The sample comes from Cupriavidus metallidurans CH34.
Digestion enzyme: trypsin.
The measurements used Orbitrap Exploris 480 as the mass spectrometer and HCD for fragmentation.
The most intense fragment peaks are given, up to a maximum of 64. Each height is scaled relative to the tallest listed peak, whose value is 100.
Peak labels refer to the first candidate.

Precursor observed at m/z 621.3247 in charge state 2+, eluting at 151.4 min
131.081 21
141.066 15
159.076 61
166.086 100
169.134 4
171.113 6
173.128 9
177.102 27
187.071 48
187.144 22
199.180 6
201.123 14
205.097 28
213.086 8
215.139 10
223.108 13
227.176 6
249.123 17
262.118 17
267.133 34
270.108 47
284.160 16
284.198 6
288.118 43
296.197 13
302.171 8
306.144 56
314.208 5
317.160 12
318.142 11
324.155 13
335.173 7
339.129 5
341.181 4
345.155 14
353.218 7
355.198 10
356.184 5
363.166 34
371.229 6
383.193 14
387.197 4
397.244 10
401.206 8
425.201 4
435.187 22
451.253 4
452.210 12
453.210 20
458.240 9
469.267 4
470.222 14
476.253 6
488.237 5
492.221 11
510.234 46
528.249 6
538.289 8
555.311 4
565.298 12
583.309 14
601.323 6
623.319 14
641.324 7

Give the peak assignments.
166.086,y1
267.133,y2
324.155,y3
528.249,y5
641.324,y6
187.071,b2
288.118,b3
401.206,b4
488.237,b5
601.323,b6
249.123,y2-H2O
306.144,y3-H2O
453.210,y4-H2O
510.234,y5-H2O
623.319,y6-H2O
270.108,b3-H2O
383.193,b4-H2O
470.222,b5-H2O
583.309,b6-H2O
159.076,a2
171.113,internal IG
173.128,internal LS-CO
177.102,internal GF-CO
187.144,internal TL-CO
199.180,internal LI-CO
201.123,internal LS
205.097,internal GF
215.139,internal TL
227.176,internal LI
262.118,internal GFG
284.160,internal TLS-H2O
284.198,internal LIG
296.197,internal LSL-H2O
302.171,internal TLS
314.208,internal LSL
363.166,internal GFGT
371.229,internal SLIG

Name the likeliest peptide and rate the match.
GETLSLIGFGTF
Reliability: 99%
Alternative assignments: -

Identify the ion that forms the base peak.
The annotation at m/z 166.086 is y1, which stands for the last residue (F), charge 1+.